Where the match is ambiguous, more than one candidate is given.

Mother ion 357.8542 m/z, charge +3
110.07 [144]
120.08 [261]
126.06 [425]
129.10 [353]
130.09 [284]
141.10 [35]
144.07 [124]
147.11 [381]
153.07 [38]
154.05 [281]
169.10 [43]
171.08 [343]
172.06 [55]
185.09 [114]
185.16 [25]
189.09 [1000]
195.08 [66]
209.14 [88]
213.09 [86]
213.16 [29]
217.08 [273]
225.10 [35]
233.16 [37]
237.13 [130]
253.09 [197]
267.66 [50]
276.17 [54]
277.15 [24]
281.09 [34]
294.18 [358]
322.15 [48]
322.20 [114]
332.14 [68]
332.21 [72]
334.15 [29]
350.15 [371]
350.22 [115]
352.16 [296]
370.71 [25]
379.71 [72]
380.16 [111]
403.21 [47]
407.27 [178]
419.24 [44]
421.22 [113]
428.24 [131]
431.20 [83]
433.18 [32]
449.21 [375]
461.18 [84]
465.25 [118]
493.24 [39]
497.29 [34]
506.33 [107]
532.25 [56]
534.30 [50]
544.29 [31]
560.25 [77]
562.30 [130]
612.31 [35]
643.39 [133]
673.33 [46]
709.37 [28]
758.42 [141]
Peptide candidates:
- SEPN[+0.9840]HVIFK, probability 0.99
Mods: deamidation on N4; Share of listed intensity explained: 70%; Cleavages seen: 7 of 8; Organism: Homo sapiens; Observed mass: 1070.541 Da
Fragment matches: 147.11: y1, 294.18: y2, 407.27: y3, 506.33: y4, 643.39: y5, 322.20: y5²⁺, 758.42: y6, 379.71: y6²⁺, 428.24: y7²⁺, 217.08: b2, 129.10: y1-H2O, 130.09: y1-NH3, 276.17: y2-H2O, 277.15: y2-NH3, 189.09: a2, 185.09: int. PN[+0.9840]-CO, 185.16: int. VI-CO, 209.14: int. HV-CO, 213.09: int. PN[+0.9840], 213.16: int. VI, 225.10: int. N[+0.9840]H-CO, 237.13: int. HV, 253.09: int. N[+0.9840]H, 350.15: int. PN[+0.9840]H, 350.22: int. HVI, 352.16: int. N[+0.9840]HV, 449.21: int. PN[+0.9840]HV, 465.25: int. N[+0.9840]HVI, 497.29: int. HVIF, 562.30: int. PN[+0.9840]HVI, 709.37: int. PN[+0.9840]HVIF, 110.07: H immonium, 120.08: F immonium

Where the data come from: This sample is of Homo sapiens origin. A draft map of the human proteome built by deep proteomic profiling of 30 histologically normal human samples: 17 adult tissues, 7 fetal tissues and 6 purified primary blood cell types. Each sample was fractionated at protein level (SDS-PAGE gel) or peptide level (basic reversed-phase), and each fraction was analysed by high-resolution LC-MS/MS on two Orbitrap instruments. The sample: clinical group: histologically normal; time: adult; material: retina; extract: SDS-PAGE gel protein fractionation; method: gel fractionation, LTQ Orbitrap Elite; fraction: 14. Digestion of the proteins employed trypsin. Fragmentation by HCD.